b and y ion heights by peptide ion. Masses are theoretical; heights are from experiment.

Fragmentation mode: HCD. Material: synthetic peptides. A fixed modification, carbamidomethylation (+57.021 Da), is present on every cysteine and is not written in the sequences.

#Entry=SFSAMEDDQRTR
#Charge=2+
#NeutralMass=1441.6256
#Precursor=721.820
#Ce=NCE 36
Peak m/z|abundance|assignment
175.119|438|y1
235.108|999|b2
276.167|269|y2
322.140|561|b3
393.177|202|b4
395.694|247|y6^2
432.268|56|y3
460.215|90|y7^2
524.217|45|b5
525.735|157|y8^2
560.326|696|y4
561.254|213|y9^2
604.770|527|y10^2
675.353|281|y5
678.304|168|y11^2
768.287|11|b7
790.380|90|y6
919.423|90|y7
1050.463|90|y8
1121.500|56|y9
1167.474|90|b10
1208.532|79|y10
1268.521|22|b11

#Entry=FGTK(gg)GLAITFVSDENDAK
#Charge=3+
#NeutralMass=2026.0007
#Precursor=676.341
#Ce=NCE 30
Peak m/z|abundance|assignment
147.113|60|y1
205.097|30|b2
218.150|80|y2
333.177|40|y3
389.664|10|y7^2
395.216|30|b7^2
439.199|20|y8^2
447.220|60|y4
451.758|20|b8^2
502.282|100|b9^2
512.733|20|y9^2
548.283|40|b4
575.816|20|b10^2
576.262|120|y5
605.304|30|b5
619.799|50|y11^2
691.289|210|y6
718.388|130|b6
778.321|999|y7
789.425|420|b7
877.390|559|y8
902.509|200|b8
1003.557|130|b9
1024.458|270|y9
1125.506|190|y10
1150.625|60|b10

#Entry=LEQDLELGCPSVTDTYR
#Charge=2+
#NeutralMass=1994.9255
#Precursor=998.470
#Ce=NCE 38
Peak m/z|abundance|assignment
175.119|220|y1
243.134|370|b2
338.182|80|y2
371.193|100|b3
439.230|639|y3
486.219|260|b4
554.257|110|y4
599.304|80|b5
655.305|210|y5
728.346|60|b6
754.373|30|y6
841.405|70|y7
938.458|949|y8
1098.488|290|y9
1155.510|999|y10
1268.594|539|y11
1397.637|230|y12
1510.721|90|y13

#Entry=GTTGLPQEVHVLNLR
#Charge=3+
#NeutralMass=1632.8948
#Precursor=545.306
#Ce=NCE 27
Peak m/z|abundance|assignment
159.076|40|b2
317.146|10|b4
376.232|10|y6^2
425.767|10|y7^2
430.230|20|b5
515.330|40|y4
554.317|20|y9^2
602.844|999|y10^2
614.398|40|y5
659.385|60|y11^2
687.896|130|y12^2
738.420|120|y13^2
751.457|60|y6
850.526|20|y7
979.568|30|y8

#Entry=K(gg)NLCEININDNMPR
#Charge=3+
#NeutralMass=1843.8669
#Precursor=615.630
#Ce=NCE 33
Peak m/z|abundance|assignment
175.119|150|y1
272.172|230|y2
357.188|80|b2
403.212|80|y3
470.272|170|b3
517.255|380|y4
630.303|160|b4
632.282|300|y5
746.325|999|y6
759.345|509|b5
859.409|260|y7
872.429|160|b6
973.452|360|y8
986.472|190|b7

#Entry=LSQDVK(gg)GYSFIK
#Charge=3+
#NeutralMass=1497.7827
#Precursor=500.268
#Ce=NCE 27
Peak m/z|abundance|assignment
147.113|150|y1
201.123|170|b2
260.197|70|y2
329.182|30|b3
393.211|20|b6^2
407.265|60|y3
444.209|180|b4
478.764|370|y7^2
494.297|210|y4
528.298|140|y8^2
543.277|130|b5
585.811|90|y9^2
649.841|110|y10^2
657.361|140|y5
693.357|669|y11^2
714.382|999|y6
785.415|10|b6
956.520|150|y7
1055.588|40|y8
1170.615|90|y9
1239.600|30|b10

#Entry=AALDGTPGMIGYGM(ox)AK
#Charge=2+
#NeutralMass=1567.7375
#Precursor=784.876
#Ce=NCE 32
Peak m/z|abundance|assignment
143.081|140|b2
147.113|40|y1
218.150|40|y2
256.166|90|b3
365.185|40|y3
371.193|100|b4
422.207|160|y4
428.214|30|b5
520.749|190|y10^2
529.262|80|b6
571.273|20|y11^2
585.270|70|y5
642.292|320|y6
755.376|140|y7
886.416|50|y8
943.438|110|y9
1040.490|999|y10
1141.538|40|y11
1198.559|90|y12
1313.586|80|y13

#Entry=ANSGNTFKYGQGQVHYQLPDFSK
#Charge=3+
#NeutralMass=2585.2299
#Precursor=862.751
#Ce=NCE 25
Peak m/z|abundance|assignment
147.113|414|y1
186.087|257|b2
234.145|428|y2
381.213|942|y3
545.231|143|b6
567.783|471|y9^2
593.293|771|y5
617.317|257|y10^2
677.313|128|b13^2
706.377|257|y6
709.857|257|y12^2
726.847|128|b14^2
795.376|742|b15^2
802.397|357|y14^2
834.436|328|y7
876.908|114|b16^2
883.928|471|y15^2
940.937|300|b17^2
947.976|185|y16^2
983.458|228|b9
997.499|999|y8
1021.510|285|y17^2
1072.034|228|y18^2
1103.519|728|b20^2
1134.558|542|y9
1157.566|128|y20^2
1168.538|100|b11
1201.082|185|y21^2
1225.560|114|b12
1353.618|114|b13
1452.687|200|b14

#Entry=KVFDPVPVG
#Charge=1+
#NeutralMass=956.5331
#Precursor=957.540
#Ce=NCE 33
Peak m/z|abundance|assignment
175.108|20|y2
228.171|50|b2
272.160|929|y3
371.229|30|y4
375.239|120|b3
468.282|150|y5
490.266|779|b4
583.309|20|y6
587.319|110|b5
686.387|999|b6
783.440|30|b7
882.508|90|b8

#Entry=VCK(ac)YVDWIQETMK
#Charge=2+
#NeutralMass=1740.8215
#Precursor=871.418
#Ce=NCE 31
Peak m/z|abundance|assignment
147.113|90|y1
260.106|380|b2
278.153|90|y2
379.201|270|y3
430.212|859|b3
508.244|260|y4
593.275|290|b4
636.302|579|y5
749.386|400|y6
821.884|70|y12^2
935.466|519|y7
1050.492|889|y8
1149.561|839|y9
1312.624|999|y10
1482.730|490|y11

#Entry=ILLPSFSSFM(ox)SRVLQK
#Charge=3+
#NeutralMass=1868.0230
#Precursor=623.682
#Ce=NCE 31
Peak m/z|abundance|assignment
147.113|40|y1
227.175|599|b2
275.171|20|y2
340.259|50|b3
388.255|20|y3
599.816|50|y10^2
673.350|90|y11^2
716.866|150|y12^2
730.457|20|y6
765.393|999|y13^2
821.935|350|y14^2
877.492|10|y7
878.477|60|y15^2
1111.593|20|y9
1198.625|30|y10